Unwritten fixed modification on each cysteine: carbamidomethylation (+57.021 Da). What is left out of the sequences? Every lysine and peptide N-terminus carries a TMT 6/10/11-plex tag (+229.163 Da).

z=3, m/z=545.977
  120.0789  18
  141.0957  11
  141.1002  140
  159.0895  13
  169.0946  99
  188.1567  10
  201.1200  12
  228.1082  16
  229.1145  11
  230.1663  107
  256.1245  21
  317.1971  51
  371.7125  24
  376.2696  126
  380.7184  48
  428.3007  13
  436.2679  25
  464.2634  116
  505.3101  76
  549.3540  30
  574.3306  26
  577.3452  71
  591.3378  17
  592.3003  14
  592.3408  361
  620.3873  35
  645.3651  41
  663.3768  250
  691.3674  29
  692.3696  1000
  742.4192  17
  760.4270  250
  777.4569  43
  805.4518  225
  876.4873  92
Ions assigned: 376.27 (y1), 505.31 (y2), 592.34 (y3), 663.38 (y4), 760.43 (y5), 380.72 (y5++), 317.20 (b1), 464.26 (b2), 577.35 (b3), 692.37 (b4), 805.45 (b5), 876.49 (b6), 574.33 (y3-H2O), 645.37 (y4-H2O), 742.42 (y5-H2O), 371.71 (y5-H2O++), 436.27 (a2), 549.35 (a3), 777.46 (a5), 141.10 (internal AP-CO), 169.09 (internal AP), 201.12 (internal ID-CO), 229.11 (internal ID), 256.12 (internal PAS), 120.08 (imm(F)), 230.17 (whole tag)
Match: SFIDLAPASEK
Posterior probability: 99%
Modifications: only the fixed ones
Molecular formula: C69[13C]8H124N14[15N]2O22
Taxon: Mus musculus
Order taken from the database: none

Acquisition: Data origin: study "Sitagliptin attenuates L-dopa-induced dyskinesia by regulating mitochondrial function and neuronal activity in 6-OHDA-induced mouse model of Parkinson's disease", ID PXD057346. Source organism: Mus musculus. The sample: run type: fraction series; material: striatum; mixed conditions: vehicle + L-dopa and sitagliptin + L-dopa; fraction: fraction 05. The enzyme used for digestion was trypsin. How were the spectra acquired? On Orbitrap Exploris 240, using HCD.